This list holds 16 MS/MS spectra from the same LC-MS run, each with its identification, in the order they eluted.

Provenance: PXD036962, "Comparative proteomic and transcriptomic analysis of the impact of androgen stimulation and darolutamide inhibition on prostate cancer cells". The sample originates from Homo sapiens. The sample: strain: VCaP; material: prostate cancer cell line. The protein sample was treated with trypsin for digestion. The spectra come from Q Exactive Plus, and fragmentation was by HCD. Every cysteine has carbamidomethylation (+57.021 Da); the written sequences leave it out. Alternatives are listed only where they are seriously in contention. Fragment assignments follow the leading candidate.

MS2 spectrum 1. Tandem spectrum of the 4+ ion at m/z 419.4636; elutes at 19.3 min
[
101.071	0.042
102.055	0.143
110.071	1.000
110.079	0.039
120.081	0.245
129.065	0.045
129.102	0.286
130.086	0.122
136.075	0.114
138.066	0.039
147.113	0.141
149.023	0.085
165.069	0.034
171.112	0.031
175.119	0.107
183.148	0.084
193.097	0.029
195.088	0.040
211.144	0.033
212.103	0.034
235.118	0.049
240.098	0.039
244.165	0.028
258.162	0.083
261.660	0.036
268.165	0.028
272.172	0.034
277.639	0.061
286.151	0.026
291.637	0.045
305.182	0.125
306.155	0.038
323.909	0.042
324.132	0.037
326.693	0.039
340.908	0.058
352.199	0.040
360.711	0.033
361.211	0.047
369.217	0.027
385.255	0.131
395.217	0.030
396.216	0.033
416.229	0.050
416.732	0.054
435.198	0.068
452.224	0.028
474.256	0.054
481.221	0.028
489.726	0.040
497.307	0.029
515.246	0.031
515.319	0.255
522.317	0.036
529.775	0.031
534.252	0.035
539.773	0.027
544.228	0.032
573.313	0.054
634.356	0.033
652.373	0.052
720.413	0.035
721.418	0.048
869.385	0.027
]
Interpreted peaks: y1 147.11, y3 305.18, y5 515.32, y5++ 258.16, y6 652.37, y6++ 326.69, y7++ 395.22, y9++ 474.26, b4 452.22, y1-H2O 129.10, y1-NH3 130.09, y5-H2O 497.31, y10-H2O++ 529.78, b3-NH3 306.16, b4-NH3 435.20, b5-NH3++ 291.64, b8-NH3 869.39, internal LG 171.11, internal PL-CO 183.15, internal GH 195.09, internal PL 211.14, internal HP 235.12, internal PLG 268.17, internal GHE 324.13, E immonium 102.06, H immonium 110.07, F immonium 120.08
Top hit: KGHEFEGTHHPLGTK
Estimated confidence: confident, 99%
Runners-up: none
Modifications: none; Precursor error: -1.3 ppm; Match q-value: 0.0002; Source protein: SAM and SH3 domain-containing protein 1 (SASH1, O94885)

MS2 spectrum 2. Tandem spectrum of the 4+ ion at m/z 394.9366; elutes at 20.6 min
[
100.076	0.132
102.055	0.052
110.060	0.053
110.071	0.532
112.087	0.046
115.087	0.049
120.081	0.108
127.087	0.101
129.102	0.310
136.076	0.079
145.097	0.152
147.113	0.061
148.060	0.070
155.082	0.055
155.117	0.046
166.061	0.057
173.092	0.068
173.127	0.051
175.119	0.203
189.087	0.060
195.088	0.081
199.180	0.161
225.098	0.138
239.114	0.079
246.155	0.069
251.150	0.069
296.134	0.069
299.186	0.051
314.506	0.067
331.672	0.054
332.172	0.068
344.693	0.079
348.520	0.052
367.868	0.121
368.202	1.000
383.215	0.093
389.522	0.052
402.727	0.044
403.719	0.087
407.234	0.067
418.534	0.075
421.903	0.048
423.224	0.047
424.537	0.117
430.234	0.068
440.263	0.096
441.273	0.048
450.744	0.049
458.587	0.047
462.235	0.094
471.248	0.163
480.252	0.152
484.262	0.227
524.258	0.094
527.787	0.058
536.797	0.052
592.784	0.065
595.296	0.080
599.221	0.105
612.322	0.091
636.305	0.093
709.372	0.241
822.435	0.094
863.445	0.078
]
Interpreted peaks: y1 175.12, y2 246.16, y3 383.22, y4 484.26, y5 612.32, y6 709.37, y7++ 403.72, y8 863.45, b2 173.09, y5-NH3 595.30, y8-H2O++ 423.22, y12-H2O++ 636.31, b2-H2O 155.08, a2 145.10, internal TGH 296.13, H immonium 110.07, R-NH3 immonium 112.09
Top hit: ATDTGHMGPPQTHAR
Estimated confidence: confident, 99%
Runners-up: none
Modifications: none; Precursor error: -2.5 ppm; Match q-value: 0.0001; Source protein: Protein prune homolog 2 (PRUNE2, Q8WUY3)

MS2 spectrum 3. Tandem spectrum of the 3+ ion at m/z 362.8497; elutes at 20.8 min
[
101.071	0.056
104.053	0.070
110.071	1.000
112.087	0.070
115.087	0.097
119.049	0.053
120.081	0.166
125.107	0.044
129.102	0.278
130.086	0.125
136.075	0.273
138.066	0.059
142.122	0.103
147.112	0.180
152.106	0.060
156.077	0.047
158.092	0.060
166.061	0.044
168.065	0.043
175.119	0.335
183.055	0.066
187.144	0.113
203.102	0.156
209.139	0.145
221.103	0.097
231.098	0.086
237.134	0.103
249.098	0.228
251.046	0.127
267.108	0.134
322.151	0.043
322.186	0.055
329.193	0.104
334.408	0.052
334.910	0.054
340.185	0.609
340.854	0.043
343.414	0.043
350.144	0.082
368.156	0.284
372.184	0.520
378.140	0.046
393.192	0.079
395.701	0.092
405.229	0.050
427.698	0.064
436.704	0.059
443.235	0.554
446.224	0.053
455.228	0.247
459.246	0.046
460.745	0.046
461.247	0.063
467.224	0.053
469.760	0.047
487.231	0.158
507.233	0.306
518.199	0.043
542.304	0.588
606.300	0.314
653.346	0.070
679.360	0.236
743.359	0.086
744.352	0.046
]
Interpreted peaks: y1 175.12, y2 322.15, y3 393.19, y4 507.23, y5 606.30, y6 743.36, y6++ 372.18, y7++ 436.70, y8++ 487.23, y1-NH3 158.09, y3-CH4SO 329.19, y4-CH4SO 443.24, y5-CH4SO 542.30, y6-CH4SO 679.36, y6-CH4SO++ 340.19, y7-H2O++ 427.70, y8-CH4SO++ 455.23, a2 187.14, internal TEH-H2O 350.14, internal TEH 368.16, internal TEHV 467.22, M immonium 104.05, H immonium 110.07, R-NH3 immonium 112.09
Top hit: LTEHVNAM(ox)R
Estimated confidence: confident, 99%
Runners-up: none
Modifications: oxidation on M8; Precursor error: -1.4 ppm; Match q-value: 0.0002; Source protein: Protein bicaudal D homolog 1 (BICD1, Q96G01)

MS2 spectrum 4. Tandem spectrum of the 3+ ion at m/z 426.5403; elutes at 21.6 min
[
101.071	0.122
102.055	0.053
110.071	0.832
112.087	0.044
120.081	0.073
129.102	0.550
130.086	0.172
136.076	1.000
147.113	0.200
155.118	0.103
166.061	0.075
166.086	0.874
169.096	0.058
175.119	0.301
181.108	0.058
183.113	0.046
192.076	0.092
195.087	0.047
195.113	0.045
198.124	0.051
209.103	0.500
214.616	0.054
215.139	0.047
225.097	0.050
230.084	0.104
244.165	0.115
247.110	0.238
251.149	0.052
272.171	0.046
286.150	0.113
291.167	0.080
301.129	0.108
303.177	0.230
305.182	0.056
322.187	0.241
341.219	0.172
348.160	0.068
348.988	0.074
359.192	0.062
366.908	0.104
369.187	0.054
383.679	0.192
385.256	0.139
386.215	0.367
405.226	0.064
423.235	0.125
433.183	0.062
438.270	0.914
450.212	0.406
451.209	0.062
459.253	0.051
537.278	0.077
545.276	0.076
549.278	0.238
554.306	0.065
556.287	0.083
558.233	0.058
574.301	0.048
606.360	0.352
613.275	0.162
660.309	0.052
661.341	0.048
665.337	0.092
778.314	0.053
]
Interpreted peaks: y1 175.12, y2 303.18, y3 450.21, y4 613.28, b2 209.10, b3 322.19, b4 423.24, b5 537.28, b6 665.34, y2-NH3 286.15, y3-CH4SO 386.22, y3-NH3 433.18, y4-CH4SO 549.28, b4-H2O 405.23, a2 181.11, Q immonium 101.07, H immonium 110.07, R-NH3 immonium 112.09, Y immonium 136.08
Top hit: AHLTNQYM(ox)QR
Estimated confidence: confident, 99%
Runners-up: none
Modifications: oxidation on M8; Precursor error: +0.6 ppm; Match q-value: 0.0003

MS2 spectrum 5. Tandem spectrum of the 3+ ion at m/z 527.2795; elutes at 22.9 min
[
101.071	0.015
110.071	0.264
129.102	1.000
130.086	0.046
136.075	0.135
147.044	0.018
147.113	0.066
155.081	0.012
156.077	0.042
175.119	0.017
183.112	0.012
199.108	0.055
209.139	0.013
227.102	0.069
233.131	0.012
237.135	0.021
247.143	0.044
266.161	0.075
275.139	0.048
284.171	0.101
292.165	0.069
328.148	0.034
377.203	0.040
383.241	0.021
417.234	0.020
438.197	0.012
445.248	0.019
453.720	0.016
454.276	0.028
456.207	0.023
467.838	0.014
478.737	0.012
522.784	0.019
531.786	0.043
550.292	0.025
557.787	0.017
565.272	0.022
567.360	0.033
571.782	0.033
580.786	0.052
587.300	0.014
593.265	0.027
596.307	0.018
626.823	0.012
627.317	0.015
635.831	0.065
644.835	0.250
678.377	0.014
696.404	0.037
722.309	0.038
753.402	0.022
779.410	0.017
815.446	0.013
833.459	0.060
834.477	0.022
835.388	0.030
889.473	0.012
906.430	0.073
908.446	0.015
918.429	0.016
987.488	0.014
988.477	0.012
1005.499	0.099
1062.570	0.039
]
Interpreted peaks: y1 147.11, y2 284.17, y3 383.24, y4 454.28, y5 567.36, y6 696.40, y7 833.46, y7++ 417.23, y9 1062.57, y9++ 531.79, y10++ 596.31, y11++ 644.84, b2 292.17, y1-H2O 129.10, y1-NH3 130.09, y2-H2O 266.16, y7-H2O 815.45, y9-H2O++ 522.78, y10-H2O++ 587.30, y11-H2O++ 635.83, b2-NH3 275.14, internal PET 328.15, internal PETQ 456.21, internal PETQH 593.27, internal PETQHE 722.31, Q immonium 101.07, H immonium 110.07, Y immonium 136.08
Top hit: YKPETQHELAVHK
Estimated confidence: confident, 99%
Runners-up: none
Modifications: none; Precursor error: +0.8 ppm; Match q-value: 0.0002; Source protein: Cell cycle checkpoint protein RAD17 (RAD17, O75943)

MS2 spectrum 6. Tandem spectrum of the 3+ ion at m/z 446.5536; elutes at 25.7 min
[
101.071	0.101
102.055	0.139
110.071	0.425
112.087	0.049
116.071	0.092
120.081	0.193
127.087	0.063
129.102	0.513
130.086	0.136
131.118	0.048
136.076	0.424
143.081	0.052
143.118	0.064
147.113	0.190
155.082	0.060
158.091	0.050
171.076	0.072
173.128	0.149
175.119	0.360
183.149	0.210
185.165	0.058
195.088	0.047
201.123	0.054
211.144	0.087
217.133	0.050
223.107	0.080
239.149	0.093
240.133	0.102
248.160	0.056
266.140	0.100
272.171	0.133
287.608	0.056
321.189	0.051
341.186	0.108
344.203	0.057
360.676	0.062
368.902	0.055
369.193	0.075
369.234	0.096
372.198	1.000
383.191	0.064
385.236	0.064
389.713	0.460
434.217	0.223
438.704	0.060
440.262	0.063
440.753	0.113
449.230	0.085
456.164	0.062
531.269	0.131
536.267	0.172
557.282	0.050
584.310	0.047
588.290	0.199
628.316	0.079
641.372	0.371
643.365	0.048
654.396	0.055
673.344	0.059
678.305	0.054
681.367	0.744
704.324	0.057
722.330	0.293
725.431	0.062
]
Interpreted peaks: y1 147.11, y2 248.16, y5 449.23, y6 536.27, y8 722.33, b3 372.20, b6 673.34, y1-H2O 129.10, y1-NH3 130.09, y2-NH3++ 116.07, y8-H2O 704.32, a3 344.20, E immonium 102.06, R-NH3 immonium 112.09, F immonium 120.08
Top hit: RTNPFGESGGSTK
Estimated confidence: confident, 99%
Runners-up: none
Modifications: none; Precursor error: +1.4 ppm; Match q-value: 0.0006; Source protein: DCC-interacting protein 13-alpha (APPL1, Q9UKG1)

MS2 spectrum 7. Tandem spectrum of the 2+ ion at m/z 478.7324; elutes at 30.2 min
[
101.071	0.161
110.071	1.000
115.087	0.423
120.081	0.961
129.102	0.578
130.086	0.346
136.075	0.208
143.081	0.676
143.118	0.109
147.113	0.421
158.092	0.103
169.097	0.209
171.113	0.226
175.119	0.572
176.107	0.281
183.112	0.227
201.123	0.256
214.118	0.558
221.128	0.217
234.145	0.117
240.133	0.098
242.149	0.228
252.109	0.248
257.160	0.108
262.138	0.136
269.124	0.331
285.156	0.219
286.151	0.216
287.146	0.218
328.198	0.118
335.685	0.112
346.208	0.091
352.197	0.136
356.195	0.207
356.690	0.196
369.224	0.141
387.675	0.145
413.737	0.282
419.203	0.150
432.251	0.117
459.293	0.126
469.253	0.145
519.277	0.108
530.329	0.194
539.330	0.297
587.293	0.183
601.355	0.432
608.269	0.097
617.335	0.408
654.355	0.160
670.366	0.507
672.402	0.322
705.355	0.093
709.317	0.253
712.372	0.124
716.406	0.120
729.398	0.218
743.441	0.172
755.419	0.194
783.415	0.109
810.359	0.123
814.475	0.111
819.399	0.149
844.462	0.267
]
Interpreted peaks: y1 147.11, y2 262.14, y5 519.28, y6 705.36, y7 819.40, b2 252.11, b7 810.36, y1-H2O 129.10, y1-NH3 130.09, H immonium 110.07
Top hit: HNWSGLDK
Estimated confidence: confident, 99%
Runners-up: none
Modifications: none; Precursor error: -1.0 ppm; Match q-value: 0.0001; Source protein: GATOR2 complex protein MIOS (MIOS, Q9NXC5)
Likely also present: AAAAAAALQAK, charge 2, m/z 478.78; its peaks: b2 143.08, b3 214.12, b4 285.16, y3 346.21, b5 356.20, y4 459.29, y5 530.33, y7 672.40, y8 743.44, y9 814.48

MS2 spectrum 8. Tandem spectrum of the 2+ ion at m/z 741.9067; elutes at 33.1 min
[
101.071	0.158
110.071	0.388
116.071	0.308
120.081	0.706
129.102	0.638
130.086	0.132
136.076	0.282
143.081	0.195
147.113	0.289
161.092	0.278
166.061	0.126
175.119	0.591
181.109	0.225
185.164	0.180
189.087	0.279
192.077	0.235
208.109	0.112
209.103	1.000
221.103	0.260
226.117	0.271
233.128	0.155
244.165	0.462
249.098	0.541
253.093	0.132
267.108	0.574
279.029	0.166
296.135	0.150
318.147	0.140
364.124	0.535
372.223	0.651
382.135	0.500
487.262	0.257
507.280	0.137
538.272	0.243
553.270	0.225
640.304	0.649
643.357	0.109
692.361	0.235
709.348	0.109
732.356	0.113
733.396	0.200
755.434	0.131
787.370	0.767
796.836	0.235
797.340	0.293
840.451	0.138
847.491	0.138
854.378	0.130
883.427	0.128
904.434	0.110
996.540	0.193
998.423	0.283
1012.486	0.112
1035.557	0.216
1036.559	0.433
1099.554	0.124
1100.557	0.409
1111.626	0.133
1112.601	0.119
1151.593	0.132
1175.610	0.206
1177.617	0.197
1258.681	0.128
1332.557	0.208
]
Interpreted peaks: y1 175.12, y4 487.26, y5 643.36, y8++ 507.28, y11++ 692.36, b7 840.45, b8 996.54, y7-NH3 883.43, a2 185.16, prec-NH3++ 733.40, Q immonium 101.07
Top hit: VLQELQERPSQR
Estimated confidence: fairly confident, 90%
Runners-up: none
Modifications: none; Precursor error: +2.6 ppm; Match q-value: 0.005; Source protein: TBC1 domain family member 30 (TBC1D30, Q9Y2I9)

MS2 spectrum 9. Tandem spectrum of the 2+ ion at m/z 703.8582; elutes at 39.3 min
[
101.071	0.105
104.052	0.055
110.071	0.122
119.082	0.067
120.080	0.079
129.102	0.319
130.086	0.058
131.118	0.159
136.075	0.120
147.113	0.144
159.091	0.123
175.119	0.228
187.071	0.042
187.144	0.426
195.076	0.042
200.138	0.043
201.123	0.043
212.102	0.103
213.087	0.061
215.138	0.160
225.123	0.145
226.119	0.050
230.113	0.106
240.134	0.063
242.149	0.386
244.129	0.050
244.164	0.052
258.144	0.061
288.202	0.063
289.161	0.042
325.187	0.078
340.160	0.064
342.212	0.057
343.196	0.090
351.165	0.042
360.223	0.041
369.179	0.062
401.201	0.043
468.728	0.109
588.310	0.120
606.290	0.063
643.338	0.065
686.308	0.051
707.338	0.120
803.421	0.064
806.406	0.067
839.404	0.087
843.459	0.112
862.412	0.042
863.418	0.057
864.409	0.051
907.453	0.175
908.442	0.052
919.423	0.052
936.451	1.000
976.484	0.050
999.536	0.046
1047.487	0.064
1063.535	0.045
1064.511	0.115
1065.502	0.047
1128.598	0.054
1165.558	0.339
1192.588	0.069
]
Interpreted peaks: y1 147.11, y2 244.16, y5 606.29, y6 707.34, y7 806.41, y8 907.45, y10 1063.54, y11 1192.59, b2 215.14, b4 401.20, y1-H2O 129.10, y1-NH3 130.09, y6-CH4SO 643.34, y8-CH4SO 843.46, a2 187.14, internal GVT-H2O 240.13, internal GVT 258.14, Q immonium 101.07, M immonium 104.05
Top hit: TIEGVTVTSQM(ox)PK
Estimated confidence: fairly confident, 90%
Runners-up: none
Modifications: oxidation on M11; Precursor error: -7.4 ppm; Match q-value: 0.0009; Source protein: AP-3 complex subunit mu-2 (AP3M2, P53677)

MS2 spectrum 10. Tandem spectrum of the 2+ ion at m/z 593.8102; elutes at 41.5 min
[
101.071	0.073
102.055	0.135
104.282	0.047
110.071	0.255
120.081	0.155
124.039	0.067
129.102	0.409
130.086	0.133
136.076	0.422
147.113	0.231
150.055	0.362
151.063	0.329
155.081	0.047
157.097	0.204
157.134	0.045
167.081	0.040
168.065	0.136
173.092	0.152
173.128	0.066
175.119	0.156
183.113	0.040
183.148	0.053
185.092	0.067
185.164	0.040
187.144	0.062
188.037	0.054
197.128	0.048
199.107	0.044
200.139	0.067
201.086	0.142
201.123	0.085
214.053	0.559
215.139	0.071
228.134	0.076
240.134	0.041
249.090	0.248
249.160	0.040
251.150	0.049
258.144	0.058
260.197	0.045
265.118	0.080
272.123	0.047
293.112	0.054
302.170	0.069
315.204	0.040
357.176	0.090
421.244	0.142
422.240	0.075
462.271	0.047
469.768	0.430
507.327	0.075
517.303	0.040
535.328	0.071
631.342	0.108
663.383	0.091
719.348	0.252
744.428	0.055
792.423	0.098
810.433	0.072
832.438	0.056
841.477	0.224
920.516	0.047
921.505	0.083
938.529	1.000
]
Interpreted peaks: y1 147.11, y5 631.34, y6 744.43, y7 841.48, y7++ 421.24, y8 938.53, y8++ 469.77, b2 249.09, y1-H2O 129.10, y1-NH3 130.09, y2-H2O 258.14, y8-H2O 920.52, y8-NH3 921.51, b2-CH4SO 185.09, internal PPIN 422.24, internal PPINLQ 663.38, Q immonium 101.07, E immonium 102.06
Top hit: TM(ox)PPINLQEK
Estimated confidence: confident, 99%
Runners-up: none
Modifications: oxidation on M2; Precursor error: -0.4 ppm; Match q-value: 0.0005; Source protein: Enhancer of mRNA-decapping protein 4 (EDC4, Q6P2E9)

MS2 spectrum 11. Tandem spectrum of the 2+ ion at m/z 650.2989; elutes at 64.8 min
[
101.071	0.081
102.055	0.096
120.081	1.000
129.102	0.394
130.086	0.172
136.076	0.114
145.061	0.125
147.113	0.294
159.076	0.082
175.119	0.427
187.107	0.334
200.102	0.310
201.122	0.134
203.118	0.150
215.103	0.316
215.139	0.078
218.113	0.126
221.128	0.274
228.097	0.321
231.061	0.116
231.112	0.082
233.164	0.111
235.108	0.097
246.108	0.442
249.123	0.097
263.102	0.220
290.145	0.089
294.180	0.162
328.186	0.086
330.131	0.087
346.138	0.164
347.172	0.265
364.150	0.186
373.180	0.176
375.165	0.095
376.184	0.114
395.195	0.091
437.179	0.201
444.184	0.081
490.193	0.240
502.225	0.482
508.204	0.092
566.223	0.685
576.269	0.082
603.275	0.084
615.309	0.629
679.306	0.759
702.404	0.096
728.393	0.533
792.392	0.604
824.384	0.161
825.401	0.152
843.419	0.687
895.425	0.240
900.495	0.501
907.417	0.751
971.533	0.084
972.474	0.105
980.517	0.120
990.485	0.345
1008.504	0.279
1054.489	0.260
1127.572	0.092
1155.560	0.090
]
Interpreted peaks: y1 175.12, y2 290.15, y3 437.18, y4 566.22, y5 679.31, y6 792.39, y7 907.42, y8 1054.49, b2 145.06, b3 246.11, b5 508.20, y3-CH4SO 373.18, y4-CH4SO 502.23, y5-CH4SO 615.31, y6-CH4SO 728.39, y7-CH4SO 843.42, y8-CH4SO 990.49, b3-H2O 228.10, b4-H2O 375.17, b5-H2O 490.19, b6-H2O 603.28, a3 218.11, internal TFD-H2O 346.14, internal TFD 364.15, internal FDL 376.18, E immonium 102.06, F immonium 120.08
Top hit: SGTFDLLEM(ox)DR
Estimated confidence: confident, 99%
Runners-up: none
Modifications: oxidation on M9; Precursor error: +1.5 ppm; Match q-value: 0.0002; Source protein: 4'-phosphopantetheine phosphatase (PANK4, Q9NVE7)

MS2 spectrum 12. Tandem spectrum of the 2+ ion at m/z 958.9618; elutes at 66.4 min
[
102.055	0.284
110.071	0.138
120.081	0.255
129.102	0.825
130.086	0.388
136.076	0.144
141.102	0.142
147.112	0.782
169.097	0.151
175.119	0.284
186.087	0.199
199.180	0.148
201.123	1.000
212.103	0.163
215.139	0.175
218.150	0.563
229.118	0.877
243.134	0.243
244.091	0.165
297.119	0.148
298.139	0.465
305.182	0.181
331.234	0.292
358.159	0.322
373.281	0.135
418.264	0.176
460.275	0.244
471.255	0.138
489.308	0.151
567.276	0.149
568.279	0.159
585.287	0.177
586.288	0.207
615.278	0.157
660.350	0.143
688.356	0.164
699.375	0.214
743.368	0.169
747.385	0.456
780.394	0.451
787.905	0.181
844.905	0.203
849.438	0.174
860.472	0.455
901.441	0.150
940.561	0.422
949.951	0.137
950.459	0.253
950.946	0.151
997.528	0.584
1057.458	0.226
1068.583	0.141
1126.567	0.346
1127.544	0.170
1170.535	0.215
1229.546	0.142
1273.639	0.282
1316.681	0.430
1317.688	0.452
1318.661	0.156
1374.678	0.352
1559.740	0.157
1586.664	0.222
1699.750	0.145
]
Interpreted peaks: y1 147.11, y2 218.15, y3 331.23, y4 460.28, y6 660.35, y7 747.39, y8 860.47, y9 997.53, y10 1126.57, y11 1273.64, y12 1374.68, y14 1559.74, y14++ 780.39, y15++ 844.91, y16++ 901.44, b2 229.12, b3 358.16, b9 1057.46, b10 1170.54, b15 1699.75, y1-H2O 129.10, y1-NH3 130.09, y13-NH3++ 743.37, a2 201.12, prec-H2O++ 949.95, prec-NH3++ 950.46, internal GQ 186.09, internal LE-CO 215.14, internal LE 243.13, E immonium 102.06, H immonium 110.07, F immonium 120.08
Top hit: DLEGQTFEHLSAEELAK
Estimated confidence: confident, 99%
Runners-up: none
Modifications: none; Precursor error: -3.8 ppm; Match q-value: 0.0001; Source protein: Deubiquitinase MYSM1 (MYSM1, Q5VVJ2)

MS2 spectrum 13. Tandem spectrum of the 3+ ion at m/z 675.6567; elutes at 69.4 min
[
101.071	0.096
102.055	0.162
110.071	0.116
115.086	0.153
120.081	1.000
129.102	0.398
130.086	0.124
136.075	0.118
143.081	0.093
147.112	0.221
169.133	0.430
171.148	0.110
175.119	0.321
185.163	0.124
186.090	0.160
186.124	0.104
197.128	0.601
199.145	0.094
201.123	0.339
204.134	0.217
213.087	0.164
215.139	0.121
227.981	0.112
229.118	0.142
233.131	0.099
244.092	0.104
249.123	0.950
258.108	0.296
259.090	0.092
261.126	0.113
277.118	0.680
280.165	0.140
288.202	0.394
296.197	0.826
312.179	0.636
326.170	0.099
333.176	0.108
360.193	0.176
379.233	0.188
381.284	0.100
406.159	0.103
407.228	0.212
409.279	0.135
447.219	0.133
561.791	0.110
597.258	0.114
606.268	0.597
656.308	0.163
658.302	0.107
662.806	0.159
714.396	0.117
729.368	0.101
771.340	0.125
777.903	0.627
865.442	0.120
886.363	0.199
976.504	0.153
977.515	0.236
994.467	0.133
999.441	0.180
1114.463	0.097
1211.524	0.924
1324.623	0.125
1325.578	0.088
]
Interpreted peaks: y1 175.12, y2 312.18, y5 656.31, y6 771.34, y7 886.36, y8 999.44, y9 1114.46, y10 1211.52, y10++ 606.27, y11 1324.62, y11++ 662.81, b2 277.12, b3 406.16, y10-H2O++ 597.26, a2 249.12, internal PV-CO 169.13, internal VV-CO 171.15, internal PV 197.13, internal VV 199.15, internal DL-CO 201.12, internal PD 213.09, internal DL 229.12, internal DQ 244.09, internal EE 259.09, internal PVV 296.20, internal EPV 326.17, internal PVVL 409.28, Q immonium 101.07, E immonium 102.06, H immonium 110.07, F immonium 120.08
Top hit: FEEPVVLPDLDDQTDHR
Estimated confidence: confident, 99%
Runners-up: none
Modifications: none; Precursor error: -0.2 ppm; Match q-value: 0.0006; Source protein: Neurogenic locus notch homolog protein 1 (NOTCH1, P46531)

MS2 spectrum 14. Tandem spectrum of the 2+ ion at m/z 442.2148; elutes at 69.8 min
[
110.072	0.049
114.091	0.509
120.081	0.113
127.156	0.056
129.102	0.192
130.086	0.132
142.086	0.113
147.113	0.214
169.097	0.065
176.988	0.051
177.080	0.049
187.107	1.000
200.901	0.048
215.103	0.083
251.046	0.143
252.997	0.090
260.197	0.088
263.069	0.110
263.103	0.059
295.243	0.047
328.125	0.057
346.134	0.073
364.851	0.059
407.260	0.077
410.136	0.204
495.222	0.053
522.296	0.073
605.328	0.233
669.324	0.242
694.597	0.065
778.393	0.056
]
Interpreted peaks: y1 147.11, y2 260.20, y3 407.26, y4 522.30, y5 669.32, b2 215.10, y1-H2O 129.10, y1-NH3 130.09, y5-CH4SO 605.33, a2 187.11, internal M(ox)D 263.07, internal DF 263.10, internal M(ox)DF 410.14, F immonium 120.08
Top hit: DVM(ox)DFIK
Estimated confidence: confident, 99%
Runners-up: none
Modifications: oxidation on M3; Precursor error: -0.7 ppm; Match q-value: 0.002; Source protein: Zinc finger ZZ-type and EF-hand domain-containing protein 1 (ZZEF1, O43149)

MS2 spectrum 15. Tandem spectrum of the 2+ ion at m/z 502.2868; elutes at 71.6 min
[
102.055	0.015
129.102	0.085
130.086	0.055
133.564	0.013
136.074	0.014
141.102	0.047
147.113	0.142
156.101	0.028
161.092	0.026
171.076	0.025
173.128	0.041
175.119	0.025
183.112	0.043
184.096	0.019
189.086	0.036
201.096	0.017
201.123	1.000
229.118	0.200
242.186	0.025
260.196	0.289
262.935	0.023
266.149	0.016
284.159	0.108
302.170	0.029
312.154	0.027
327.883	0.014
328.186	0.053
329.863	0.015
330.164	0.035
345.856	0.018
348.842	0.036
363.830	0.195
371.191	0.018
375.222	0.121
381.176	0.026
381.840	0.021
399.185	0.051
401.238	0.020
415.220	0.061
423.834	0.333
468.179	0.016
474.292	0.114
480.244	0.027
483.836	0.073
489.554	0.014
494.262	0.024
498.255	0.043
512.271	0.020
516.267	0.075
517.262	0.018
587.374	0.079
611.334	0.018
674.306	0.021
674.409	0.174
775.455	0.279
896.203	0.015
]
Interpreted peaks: y1 147.11, y2 260.20, y3 375.22, y4 474.29, y5 587.37, y6 674.41, y7 775.46, b2 229.12, b3 330.16, y1-H2O 129.10, y1-NH3 130.09, y2-H2O 242.19, b3-H2O 312.15, b4-H2O 399.19, b5-H2O 512.27, b6-H2O 611.33, a2 201.12, a3 302.17, internal TS-CO 161.09, internal TS-H2O 171.08, internal TS 189.09, internal IVD 328.19, internal TSIV 401.24, internal SIVD 415.22
Top hit: DLTSIVDIK
Estimated confidence: confident, 99%
Runners-up: none
Modifications: none; Precursor error: -0.7 ppm; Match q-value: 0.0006; Source protein: E3 ubiquitin-protein ligase MYCBP2 (MYCBP2, O75592)

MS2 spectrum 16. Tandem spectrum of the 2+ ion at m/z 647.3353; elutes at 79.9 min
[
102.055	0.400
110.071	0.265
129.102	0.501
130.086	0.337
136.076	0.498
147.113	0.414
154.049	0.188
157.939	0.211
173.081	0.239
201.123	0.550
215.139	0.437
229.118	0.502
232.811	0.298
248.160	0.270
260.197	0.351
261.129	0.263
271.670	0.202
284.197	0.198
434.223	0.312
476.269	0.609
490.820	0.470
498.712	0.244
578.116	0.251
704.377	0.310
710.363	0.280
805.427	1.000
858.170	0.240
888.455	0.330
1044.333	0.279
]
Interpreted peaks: y1 147.11, y2 260.20, y4 476.27, y6 704.38, y7 805.43, b2 229.12, y1-H2O 129.10, y1-NH3 130.09, a2 201.12, E immonium 102.06
Top hit: LDLM(ox)TEVSELK
Estimated confidence: confident, 99%
Runners-up: none
Modifications: oxidation on M4; Precursor error: +2.1 ppm; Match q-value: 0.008; Source protein: Liprin-beta-2 (PPFIBP2, Q8ND30)